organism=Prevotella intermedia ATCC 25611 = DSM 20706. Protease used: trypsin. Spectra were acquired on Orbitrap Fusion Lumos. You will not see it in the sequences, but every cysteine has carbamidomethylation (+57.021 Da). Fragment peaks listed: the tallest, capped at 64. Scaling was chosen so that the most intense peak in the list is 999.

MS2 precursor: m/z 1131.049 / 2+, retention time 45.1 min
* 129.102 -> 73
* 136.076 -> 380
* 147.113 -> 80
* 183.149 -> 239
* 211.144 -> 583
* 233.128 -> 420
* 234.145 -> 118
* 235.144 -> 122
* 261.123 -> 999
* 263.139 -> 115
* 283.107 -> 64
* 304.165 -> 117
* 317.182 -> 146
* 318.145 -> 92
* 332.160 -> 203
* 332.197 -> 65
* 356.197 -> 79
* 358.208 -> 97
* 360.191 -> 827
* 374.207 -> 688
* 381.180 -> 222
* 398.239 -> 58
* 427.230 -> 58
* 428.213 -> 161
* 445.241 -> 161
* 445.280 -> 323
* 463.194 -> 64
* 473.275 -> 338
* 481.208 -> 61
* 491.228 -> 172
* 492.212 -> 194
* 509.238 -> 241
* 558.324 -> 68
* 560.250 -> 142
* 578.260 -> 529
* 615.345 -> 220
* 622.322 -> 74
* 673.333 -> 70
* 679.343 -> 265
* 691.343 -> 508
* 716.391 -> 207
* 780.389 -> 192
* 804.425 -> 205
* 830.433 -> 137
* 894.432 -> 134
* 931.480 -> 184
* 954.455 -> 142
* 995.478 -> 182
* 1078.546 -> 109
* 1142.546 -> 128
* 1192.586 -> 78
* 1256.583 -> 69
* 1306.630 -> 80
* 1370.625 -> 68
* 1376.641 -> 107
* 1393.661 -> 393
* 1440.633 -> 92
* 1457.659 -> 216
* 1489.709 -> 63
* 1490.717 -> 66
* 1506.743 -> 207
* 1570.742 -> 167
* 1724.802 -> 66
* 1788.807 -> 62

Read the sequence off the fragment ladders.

The neutral mass calculated from the precursor m/z 1131.049 and charge 2+ is 2260.083 Da.

y series, read from the C-terminus, beginning at water plus a proton (19.018):
y1 147.113: +128.095 = K
y2 234.145: +87.032 = S
y3 381.180: +147.035 = M(+15.99)
y4 509.238: +128.058 = Q
y5 622.322: +113.084 = L/I
y6 679.343: +57.021 = G
y7 780.389: +101.046 = T
y8 894.432: +114.043 = N
y9 995.478: +101.046 = T
y10 1142.546: +147.068 = F
y11 1256.583: +114.037 = N
y12 1370.625: +114.042 = N
y13 1457.659: +87.034 = S
y14 1570.742: +113.083 = L/I
y(n) 1788.807: +218.065 = a gap consistent with A + M(+15.99), or M + S
Beyond the last y ion, up to the whole peptide (MH+): 472.28 = a stretch of undetermined residues

b ladder, starting at 1.007 for a proton, read from the N-terminus:
b2 211.144: +210.137 = a gap consistent with L/I + P
b3 374.207: +163.063 = Y
b4 473.275: +99.068 = V
b(n) 691.343: +218.068 = a gap consistent with A + M(+15.99), or M + S
b(n) 804.425: +113.082 = L/I

Together the steps give <210.137>YV<218.068>LSNNFTNTGLQM[Oxidation]SK, with each open stretch written as its mass. I and L are not distinguished.

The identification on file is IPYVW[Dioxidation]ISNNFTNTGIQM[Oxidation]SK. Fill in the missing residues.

- IP: calculated 210.137, observed 210.137
- W[Dioxidation]: calculated 218.069, observed 218.068
Its calculated mass is 2260.083 Da, and the precursor gives 2260.083.

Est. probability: 90%
Peak labels: internal-PY = 261.123; internal-PYV = 360.191; b3 = 374.207; b2 = 211.144; internal-PYVW[Dioxidation] = 578.260; b5 = 691.343; internal-PY-CO = 233.128; y13-CH4SO = 1393.661; Y immonium = 136.076; b4 = 473.275; a4 = 445.280; y6 = 679.343; y4 = 509.238; a2 = 183.149; y3 = 381.180; y6-CH4SO = 615.345; y13 = 1457.659; y7-CH4SO = 716.391; y14-CH4SO = 1506.743; b6 = 804.425; internal-W[Dioxidation]I = 332.160; y4-NH3 = 492.212; y7 = 780.389; y9-CH4SO = 931.480; y9 = 995.478; y4-H2O = 491.228; y14 = 1570.742; y4-CH4SO = 445.241; y3-CH4SO = 317.182; y8-CH4SO = 830.433; y8 = 894.432; y10 = 1142.546; internal-YV-CO = 235.144; y2 = 234.145; internal-W[Dioxidation]I-CO = 304.165; internal-YV = 263.139; y10-CH4SO = 1078.546; internal-VW[Dioxidation] = 318.145; y13-NH3 = 1440.633; y12-CH4SO = 1306.630; y1 = 147.113; b3-H2O = 356.197; y11-CH4SO = 1192.586; y5 = 622.322; y1-H2O = 129.102; b5-H2O = 673.333; y11 = 1256.583; y5-CH4SO = 558.324; y12 = 1370.625; internal-SNNF = 463.194; y15 = 1788.807; internal-YVW[Dioxidation] = 481.208